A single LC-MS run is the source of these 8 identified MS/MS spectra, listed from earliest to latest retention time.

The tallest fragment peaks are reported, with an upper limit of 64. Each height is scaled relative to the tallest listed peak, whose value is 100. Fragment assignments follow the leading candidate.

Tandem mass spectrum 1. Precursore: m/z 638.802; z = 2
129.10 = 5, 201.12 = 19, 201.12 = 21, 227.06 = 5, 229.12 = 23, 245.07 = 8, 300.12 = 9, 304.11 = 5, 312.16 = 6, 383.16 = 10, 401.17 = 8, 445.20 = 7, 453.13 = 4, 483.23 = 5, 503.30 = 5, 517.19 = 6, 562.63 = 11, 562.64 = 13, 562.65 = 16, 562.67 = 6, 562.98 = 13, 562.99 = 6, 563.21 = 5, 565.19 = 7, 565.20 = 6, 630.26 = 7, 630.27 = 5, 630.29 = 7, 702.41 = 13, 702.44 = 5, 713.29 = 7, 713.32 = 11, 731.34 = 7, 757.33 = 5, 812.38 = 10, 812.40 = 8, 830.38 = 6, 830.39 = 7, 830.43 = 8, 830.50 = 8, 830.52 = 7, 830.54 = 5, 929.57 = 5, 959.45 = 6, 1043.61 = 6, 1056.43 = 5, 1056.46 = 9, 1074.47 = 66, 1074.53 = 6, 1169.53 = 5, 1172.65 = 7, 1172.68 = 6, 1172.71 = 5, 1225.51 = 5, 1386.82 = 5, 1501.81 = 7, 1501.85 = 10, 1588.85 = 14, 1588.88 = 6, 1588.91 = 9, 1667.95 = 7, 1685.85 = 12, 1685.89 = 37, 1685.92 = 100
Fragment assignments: 201.12 (b2 +IS) | 630.27 (b6) | 731.34 (b7 +T) | 830.39 (b8 +V) | 959.45 (b9 +E) | 1074.47 (b10 +D) | 312.16 (b3-H2O) | 483.23 (b5-H2O) | 713.32 (b7-H2O) | 812.38 (b8-H2O) | 1056.46 (b10-H2O) | 1169.53 (b11-H2O) | 630.29 (precursor-NH3²⁺) | 445.20 (int(TVED))
Best candidate: ISEGNETVEDIA
Reliability: very strong
PTMs: none | Theoretical neutral mass: 1275.5830 Da | Precursor neutral mass: 1275.589 Da | Stretches of unproven order: I1-S2, E3-E6, I11-A12

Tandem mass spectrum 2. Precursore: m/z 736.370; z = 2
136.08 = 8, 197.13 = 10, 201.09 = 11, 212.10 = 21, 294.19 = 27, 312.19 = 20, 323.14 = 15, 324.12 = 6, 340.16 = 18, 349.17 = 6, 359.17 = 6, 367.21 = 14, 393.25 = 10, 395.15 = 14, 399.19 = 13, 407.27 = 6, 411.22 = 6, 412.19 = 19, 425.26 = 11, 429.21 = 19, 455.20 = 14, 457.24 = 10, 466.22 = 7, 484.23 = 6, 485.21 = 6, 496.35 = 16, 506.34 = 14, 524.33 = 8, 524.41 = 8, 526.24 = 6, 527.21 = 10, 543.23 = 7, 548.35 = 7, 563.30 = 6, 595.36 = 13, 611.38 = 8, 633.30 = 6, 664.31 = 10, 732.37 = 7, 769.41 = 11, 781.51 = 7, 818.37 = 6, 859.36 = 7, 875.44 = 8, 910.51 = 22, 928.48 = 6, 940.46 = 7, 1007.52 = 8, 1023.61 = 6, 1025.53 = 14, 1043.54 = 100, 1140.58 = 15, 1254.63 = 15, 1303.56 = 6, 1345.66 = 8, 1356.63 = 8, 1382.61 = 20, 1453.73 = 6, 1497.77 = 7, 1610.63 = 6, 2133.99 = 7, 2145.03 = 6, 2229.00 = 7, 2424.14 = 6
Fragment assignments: 429.21 (y4) | 197.13 (b2 +VP) | 524.33 (b5 +ITI) | 611.38 (b6 +S) | 928.48 (b9 +TSE) | 1043.54 (b10 +D) | 1140.58 (b11 +P) | 1254.63 (b12 +N) | 201.09 (y2-NH3) | 412.19 (y4-NH3) | 526.24 (y5-H2O) | 527.21 (y5-NH3) | 393.25 (b4-H2O) | 506.34 (b5-H2O) | 910.51 (b9-H2O) | 1025.53 (b10-H2O) | 496.35 (a5) | 294.19 (int(PIT-H2O)) | 312.19 (int(PIT)) | 340.16 (int(PNQ))
Best candidate: VPITISTSEDPNQA
Reliability: very strong
PTMs: none | Theoretical neutral mass: 1470.7202 Da | Precursor neutral mass: 1470.725 Da | Stretches of unproven order: V1-P2, I3-I5, T7-E9, Q13-A14

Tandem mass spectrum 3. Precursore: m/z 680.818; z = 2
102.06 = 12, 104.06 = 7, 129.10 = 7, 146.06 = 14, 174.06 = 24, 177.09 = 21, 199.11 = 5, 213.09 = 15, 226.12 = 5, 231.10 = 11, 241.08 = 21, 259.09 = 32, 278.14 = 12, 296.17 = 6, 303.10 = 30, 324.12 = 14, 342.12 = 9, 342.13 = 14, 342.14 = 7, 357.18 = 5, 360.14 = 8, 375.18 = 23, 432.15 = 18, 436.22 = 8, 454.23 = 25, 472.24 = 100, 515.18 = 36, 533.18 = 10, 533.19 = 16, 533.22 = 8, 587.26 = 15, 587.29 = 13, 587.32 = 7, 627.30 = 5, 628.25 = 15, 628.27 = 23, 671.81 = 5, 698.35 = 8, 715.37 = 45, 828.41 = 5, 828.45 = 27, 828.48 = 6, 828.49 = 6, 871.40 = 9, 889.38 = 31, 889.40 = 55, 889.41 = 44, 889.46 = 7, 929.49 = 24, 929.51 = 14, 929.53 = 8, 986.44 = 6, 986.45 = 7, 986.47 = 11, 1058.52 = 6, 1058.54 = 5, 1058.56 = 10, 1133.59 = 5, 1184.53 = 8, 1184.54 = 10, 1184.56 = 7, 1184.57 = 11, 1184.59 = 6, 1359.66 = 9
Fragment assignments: 177.09 (y2 +SA) | 278.14 (y3 +T) | 375.18 (y4 +P) | 472.24 (y5 +P) | 587.26 (y6 +D) | 715.37 (y7 +K) | 828.45 (y8 +I) | 929.49 (y9 +T) | 1058.54 (y10 +E) | 174.06 (b1 +(+42.01)-M) | 303.10 (b2 +E) | 432.15 (b3 +E) | 533.19 (b4 +T) | 889.40 (b7 +IKD) | 986.45 (b8 +P) | 1184.56 (b10 +PT) | 357.18 (y4-H2O) | 454.23 (y5-H2O) | 698.35 (y7-NH3) | 515.18 (b4-H2O) | 628.27 (b5-H2O) | 871.40 (b7-H2O) | 627.30 (b11-H2O²⁺) | 146.06 (a1) | 671.81 (precursor-H2O²⁺) | 199.11 (int(PT)) | 213.09 (int(DP)) | 231.10 (int(ET)) | 241.08 (int(EE-H2O)) | 259.09 (int(EE)) | 342.13 (int(EET-H2O)) | 360.14 (int(EET)) | 102.06 (E immonium) | 104.06 (M immonium)
Best candidate: (+42.01)-MEETIKDPPTSA
Reliability: very strong
PTMs: acetylation on the N-terminus | Theoretical neutral mass: 1359.6228 Da | Precursor neutral mass: 1359.621 Da | Stretches of unproven order: S11-A12

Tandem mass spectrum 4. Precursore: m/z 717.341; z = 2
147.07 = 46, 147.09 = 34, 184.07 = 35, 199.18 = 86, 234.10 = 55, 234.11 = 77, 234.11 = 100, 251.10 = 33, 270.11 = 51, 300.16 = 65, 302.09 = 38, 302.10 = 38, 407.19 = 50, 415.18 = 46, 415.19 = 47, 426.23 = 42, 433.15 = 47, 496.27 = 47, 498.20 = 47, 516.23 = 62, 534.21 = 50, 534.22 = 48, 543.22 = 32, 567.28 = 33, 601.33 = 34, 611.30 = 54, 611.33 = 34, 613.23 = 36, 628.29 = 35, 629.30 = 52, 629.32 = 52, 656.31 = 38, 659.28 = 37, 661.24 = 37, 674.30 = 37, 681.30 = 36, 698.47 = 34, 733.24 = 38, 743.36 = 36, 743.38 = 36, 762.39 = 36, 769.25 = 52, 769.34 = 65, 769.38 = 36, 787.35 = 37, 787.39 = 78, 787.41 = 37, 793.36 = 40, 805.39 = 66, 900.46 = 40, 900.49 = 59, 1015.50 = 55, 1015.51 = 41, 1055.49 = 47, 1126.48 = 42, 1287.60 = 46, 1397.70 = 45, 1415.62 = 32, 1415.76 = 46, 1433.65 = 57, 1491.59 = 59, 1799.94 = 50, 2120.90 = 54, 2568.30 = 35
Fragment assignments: 147.07 (y1 +Q) | 234.11 (y2 +S) | 534.21 (y5 +DAN) | 805.39 (y8 +SAL) | 629.32 (b6) | 787.39 (b8 +SA) | 900.46 (b9 +L) | 1015.50 (b10 +D) | 1287.60 (b13 +ANS) | 629.30 (y6-H2O) | 787.35 (y8-H2O) | 611.30 (b6-H2O) | 769.38 (b8-H2O) | 199.18 (a2) | 1433.65 (precursor) | 300.16 (int(ALD)) | 302.10 (int(DDA)) | 415.18 (int(LDDA))
Best candidate: ILDDATSALDANSQ
Reliability: strong
PTMs: none | Theoretical neutral mass: 1432.6682 Da | Precursor neutral mass: 1432.667 Da | Stretches of unproven order: I1-T6, S7-A8, A11-N12

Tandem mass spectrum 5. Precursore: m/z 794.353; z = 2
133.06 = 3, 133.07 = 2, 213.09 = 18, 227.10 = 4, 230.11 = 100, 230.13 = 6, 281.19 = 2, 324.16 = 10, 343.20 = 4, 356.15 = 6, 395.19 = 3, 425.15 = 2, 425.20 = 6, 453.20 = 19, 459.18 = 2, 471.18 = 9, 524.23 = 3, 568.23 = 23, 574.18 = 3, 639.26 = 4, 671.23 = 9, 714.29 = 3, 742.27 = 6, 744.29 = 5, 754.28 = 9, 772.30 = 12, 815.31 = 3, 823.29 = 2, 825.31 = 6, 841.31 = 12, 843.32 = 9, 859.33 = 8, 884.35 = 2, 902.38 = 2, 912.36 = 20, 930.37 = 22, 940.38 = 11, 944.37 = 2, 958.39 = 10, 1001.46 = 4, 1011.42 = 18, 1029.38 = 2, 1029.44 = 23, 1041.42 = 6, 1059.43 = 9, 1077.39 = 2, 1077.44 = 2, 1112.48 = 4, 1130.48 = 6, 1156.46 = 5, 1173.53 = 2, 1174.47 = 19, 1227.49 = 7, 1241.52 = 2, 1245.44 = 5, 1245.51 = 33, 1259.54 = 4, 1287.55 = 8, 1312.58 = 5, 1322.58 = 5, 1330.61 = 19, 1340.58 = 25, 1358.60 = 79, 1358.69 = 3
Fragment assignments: 133.06 (y1 +N) | 230.11 (y2 +P) | 343.20 (y3 +L) | 1322.58 (y12) | 395.19 (b4) | 524.23 (b5 +E) | 639.26 (b6 +D) | 742.27 (b7 +C) | 843.32 (b8 +T) | 930.37 (b9 +S) | 1029.44 (b10 +V) | 1130.48 (b11 +T) | 1245.51 (b12 +D) | 1358.60 (b13 +L) | 213.09 (y2-NH3) | 825.31 (b8-H2O) | 912.36 (b9-H2O) | 1011.42 (b10-H2O) | 1112.48 (b11-H2O) | 1227.49 (b12-H2O) | 1340.58 (b13-H2O) | 227.10 (int(PE)) | 324.16 (int(PPE)) | 356.15 (int(PEE)) | 453.20 (int(PPEE)) | 471.18 (int(PEED)) | 568.23 (int(PPEED)) | 574.18 (int(PEEDC)) | 671.23 (int(PPEEDC))
Best candidate: APPEEDCTSVTDLPN
Reliability: very strong
PTMs: none | Theoretical neutral mass: 1586.6770 Da | Precursor neutral mass: 1586.691 Da | Stretches of unproven order: A1-P3

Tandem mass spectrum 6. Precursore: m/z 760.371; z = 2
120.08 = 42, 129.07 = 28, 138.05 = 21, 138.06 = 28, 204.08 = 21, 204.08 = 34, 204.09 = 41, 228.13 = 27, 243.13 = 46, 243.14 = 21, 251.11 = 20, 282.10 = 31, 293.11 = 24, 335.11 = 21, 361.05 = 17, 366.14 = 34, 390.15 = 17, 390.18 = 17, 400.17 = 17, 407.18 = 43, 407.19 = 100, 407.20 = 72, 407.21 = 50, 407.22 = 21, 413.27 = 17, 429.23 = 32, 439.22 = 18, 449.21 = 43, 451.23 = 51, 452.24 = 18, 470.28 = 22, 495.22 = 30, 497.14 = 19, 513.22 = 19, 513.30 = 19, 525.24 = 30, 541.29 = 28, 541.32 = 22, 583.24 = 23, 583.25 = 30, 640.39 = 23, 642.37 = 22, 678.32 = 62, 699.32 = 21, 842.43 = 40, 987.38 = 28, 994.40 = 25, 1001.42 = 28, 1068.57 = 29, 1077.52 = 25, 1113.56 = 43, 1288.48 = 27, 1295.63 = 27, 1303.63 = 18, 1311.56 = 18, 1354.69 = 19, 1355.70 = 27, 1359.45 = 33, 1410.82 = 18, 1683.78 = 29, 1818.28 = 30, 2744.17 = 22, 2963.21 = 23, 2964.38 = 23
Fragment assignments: 407.19 (y3 +PQY) | 678.32 (y6 +PSS) | 243.13 (b2 +EL) | 470.28 (b4 +VQ) | 541.29 (b5 +A) | 640.39 (b6 +V) | 842.43 (b8 +SD) | 1113.56 (b11 +PSS) | 293.11 (y2-NH3) | 390.18 (y3-NH3) | 452.24 (b4-H2O)
Best candidate: ELVQAVSDPSSPQY
Reliability: strong
PTMs: none | Theoretical neutral mass: 1518.7202 Da | Precursor neutral mass: 1518.727 Da | Stretches of unproven order: E1-L2, V3-Q4, S7-D8, P9-S11, P12-Y14

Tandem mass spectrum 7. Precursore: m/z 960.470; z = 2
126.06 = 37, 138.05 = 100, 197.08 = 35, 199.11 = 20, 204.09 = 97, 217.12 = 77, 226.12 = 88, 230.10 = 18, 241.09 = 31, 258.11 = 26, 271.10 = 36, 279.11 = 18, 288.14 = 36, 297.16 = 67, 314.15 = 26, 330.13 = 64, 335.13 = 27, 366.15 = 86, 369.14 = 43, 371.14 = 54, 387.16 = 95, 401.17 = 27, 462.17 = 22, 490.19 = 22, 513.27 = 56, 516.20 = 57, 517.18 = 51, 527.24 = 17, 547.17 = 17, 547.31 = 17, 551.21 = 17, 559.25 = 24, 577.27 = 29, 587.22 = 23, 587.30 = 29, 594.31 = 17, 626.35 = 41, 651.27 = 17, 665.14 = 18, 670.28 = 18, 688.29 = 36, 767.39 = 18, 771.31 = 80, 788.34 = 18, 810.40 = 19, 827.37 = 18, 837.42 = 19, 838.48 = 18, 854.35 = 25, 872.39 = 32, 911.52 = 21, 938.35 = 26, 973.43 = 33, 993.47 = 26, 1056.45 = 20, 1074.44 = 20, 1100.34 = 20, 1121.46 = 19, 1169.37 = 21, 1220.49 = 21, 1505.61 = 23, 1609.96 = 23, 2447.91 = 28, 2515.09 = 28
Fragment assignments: 217.12 (y2 +PT) | 513.27 (y5 +PQA) | 626.35 (y6 +L) | 330.13 (b3 +(+42.01)-SEA) | 387.16 (b4 +G) | 516.20 (b5 +E) | 587.22 (b6 +A) | 688.29 (b7 +T) | 199.11 (y2-H2O) | 911.52 (y9-H2O) | 241.09 (b2-H2O) | 369.14 (b4-H2O) | 670.28 (b7-H2O) | 771.31 (b8-H2O) | 872.39 (b9-H2O) | 973.43 (b10-H2O) | 1074.44 (b11-H2O) | 258.11 (int(EAG)) | 297.16 (int(PQA))
Best candidate: (+42.01)-SEAGEATTTTTTTLPQAPT
Reliability: strong
PTMs: acetylation on the N-terminus | Theoretical neutral mass: 1918.9007 Da | Precursor neutral mass: 1918.925 Da | Stretches of unproven order: S1-A3, P15-A17, P18-T19

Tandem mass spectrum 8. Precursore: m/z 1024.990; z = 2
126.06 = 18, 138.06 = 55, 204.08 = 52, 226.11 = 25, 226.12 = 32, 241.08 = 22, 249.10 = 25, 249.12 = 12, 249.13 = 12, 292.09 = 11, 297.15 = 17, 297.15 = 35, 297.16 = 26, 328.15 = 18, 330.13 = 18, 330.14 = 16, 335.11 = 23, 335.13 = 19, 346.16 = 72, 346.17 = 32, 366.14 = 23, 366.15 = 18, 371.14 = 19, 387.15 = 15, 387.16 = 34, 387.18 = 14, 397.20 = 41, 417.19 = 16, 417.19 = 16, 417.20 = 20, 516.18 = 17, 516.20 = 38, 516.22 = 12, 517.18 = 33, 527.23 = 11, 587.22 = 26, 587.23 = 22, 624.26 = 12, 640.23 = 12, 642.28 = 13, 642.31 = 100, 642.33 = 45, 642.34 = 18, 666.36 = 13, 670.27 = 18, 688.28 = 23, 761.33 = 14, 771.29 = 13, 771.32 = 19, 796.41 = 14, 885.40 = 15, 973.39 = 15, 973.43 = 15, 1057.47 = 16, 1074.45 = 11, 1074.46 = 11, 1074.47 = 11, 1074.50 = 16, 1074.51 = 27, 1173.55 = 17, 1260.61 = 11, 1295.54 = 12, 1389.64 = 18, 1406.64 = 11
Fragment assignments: 249.10 (y2 +TE) | 346.16 (y3 +P) | 417.19 (y4 +A) | 642.31 (y6 +PQ) | 1260.61 (y12) | 330.13 (b3 +(+42.01)-SEA) | 387.15 (b4 +G) | 516.20 (b5 +E) | 587.23 (b6 +A) | 688.28 (b7 +T) | 328.15 (y3-H2O) | 527.23 (y5-H2O) | 241.08 (b2-H2O) | 670.27 (b7-H2O) | 771.32 (b8-H2O) | 973.39 (b10-H2O) | 1074.46 (b11-H2O) | 1389.64 (b14-H2O) | 297.15 (int(PQA))
Best candidate: (+42.01)-SEAGEATTTTTTTLPQAPTE
Reliability: very strong
PTMs: acetylation on the N-terminus | Theoretical neutral mass: 2047.9433 Da | Precursor neutral mass: 2047.965 Da | Stretches of unproven order: S1-A3, T9-L14, P15-Q16, T19-E20

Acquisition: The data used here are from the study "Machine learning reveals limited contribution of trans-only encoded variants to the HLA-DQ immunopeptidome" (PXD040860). The sample material stems from Homo sapiens. HLA-DQ affinity purification with SPVL3 antibody from cell pellets, acid elution, offline C18 RP-HPLC fractionation at pH 2 (2-min fractions), with iRT peptides added; nanoLC C18 gradient, TripleTOF 5600, positive mode IDA with CID. The experiment did not involve protease digestion of the sample. Recorded on TripleTOF 5600.